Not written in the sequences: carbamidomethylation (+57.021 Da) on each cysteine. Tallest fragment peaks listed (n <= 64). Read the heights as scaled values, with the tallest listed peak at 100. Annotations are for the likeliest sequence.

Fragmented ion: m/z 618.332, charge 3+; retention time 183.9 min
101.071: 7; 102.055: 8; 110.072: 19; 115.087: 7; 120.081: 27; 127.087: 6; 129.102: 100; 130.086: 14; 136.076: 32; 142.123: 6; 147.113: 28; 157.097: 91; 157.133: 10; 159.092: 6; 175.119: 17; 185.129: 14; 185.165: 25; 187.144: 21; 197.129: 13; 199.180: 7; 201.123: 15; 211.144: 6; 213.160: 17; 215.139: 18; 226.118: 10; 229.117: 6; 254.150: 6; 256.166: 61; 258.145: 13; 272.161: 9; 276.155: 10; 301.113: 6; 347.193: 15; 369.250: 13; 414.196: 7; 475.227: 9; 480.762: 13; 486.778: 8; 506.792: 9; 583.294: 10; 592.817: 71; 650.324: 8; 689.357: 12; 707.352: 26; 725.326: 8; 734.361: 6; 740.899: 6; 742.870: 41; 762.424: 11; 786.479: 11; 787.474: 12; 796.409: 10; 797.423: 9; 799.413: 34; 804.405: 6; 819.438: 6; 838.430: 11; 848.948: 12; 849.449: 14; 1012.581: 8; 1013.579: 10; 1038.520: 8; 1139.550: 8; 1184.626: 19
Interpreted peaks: immonium E (102.055), a1+ (129.102), y1-NH3+ (130.086), y1+ (147.113), b1+ (157.097), internal-LA-CO (157.133), internal-LA (185.129), internal-VL-CO (185.165), internal-VL (213.160), b2+ (256.166), y2-H2O+ (258.145), y2+ (276.155), internal-AND (301.113), y3+ (347.193), b3+ (369.250), internal-LAND (414.196), y9++ (486.778), y11++ (592.817), y12++ (650.324), y13++ (707.352), y14-NH3++ (734.361), y14++ (742.870), y7+ (786.479), y15++ (799.413), y16++ (848.948), y16++ iso1 (849.449), y11+ (1184.626)
Rank 1: [Carbamyl]-IVLANDPDADRLAVAEK
Posterior probability: 99%
Runners-up: none
Modified residues: carbamylation on the N-terminus; Explained intensity: 63%; Cleavages seen: 11 of 16; Protein's organism: Homo sapiens; Observed mass: 1851.974 Da; Residues the ladder does not order: P7-D8, A9-D10, R11-V14

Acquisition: The sample derives from Homo sapiens. Sample conditions: material: cell line; strain: KURAMOCHI. Proteins were digested with trypsin. Fragmentation type: HCD.